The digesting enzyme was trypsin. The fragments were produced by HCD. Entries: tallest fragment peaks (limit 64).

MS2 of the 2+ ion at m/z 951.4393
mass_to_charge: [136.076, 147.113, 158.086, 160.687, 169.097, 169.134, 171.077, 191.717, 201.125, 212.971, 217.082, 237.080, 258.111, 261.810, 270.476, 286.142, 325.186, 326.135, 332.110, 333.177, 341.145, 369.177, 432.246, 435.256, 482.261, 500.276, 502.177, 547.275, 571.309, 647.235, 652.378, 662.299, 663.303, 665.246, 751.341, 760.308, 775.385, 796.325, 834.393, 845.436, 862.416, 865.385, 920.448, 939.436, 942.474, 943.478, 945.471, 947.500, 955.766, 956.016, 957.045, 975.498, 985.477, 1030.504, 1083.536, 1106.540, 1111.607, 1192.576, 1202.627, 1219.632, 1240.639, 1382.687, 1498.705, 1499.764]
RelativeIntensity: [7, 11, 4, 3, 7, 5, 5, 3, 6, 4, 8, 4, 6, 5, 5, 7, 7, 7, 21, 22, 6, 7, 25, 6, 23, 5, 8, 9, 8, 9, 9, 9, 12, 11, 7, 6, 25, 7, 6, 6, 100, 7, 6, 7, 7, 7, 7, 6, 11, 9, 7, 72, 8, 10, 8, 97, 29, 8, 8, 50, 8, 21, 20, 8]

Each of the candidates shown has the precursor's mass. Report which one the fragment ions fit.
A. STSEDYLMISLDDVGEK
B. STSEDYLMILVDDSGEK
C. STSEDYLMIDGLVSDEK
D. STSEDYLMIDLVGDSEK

A: STSEDYLMISLDDVGEK. A count of matched b and y ions gives 11 for A, 8 for B, 7 for C and 7 for D.

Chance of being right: 99%
Assigned peaks: 147.113 y(1), 333.177 y(3), 432.246 y(4), 547.275 y(5), 662.299 y(6), 775.385 y(7), 862.416 y(8), 975.498 y(9), 1106.540 y(10), 1219.632 y(11), 1382.687 y(12), 171.077 b(2)-H2O, 258.111 b(3)-H2O, 502.177 b(5)-H2O, 665.246 b(6)-H2O, 201.125 internal-IS, 217.082 internal-SE, 286.142 internal-VGE, 332.110 internal-SED, 136.076 Imm-Y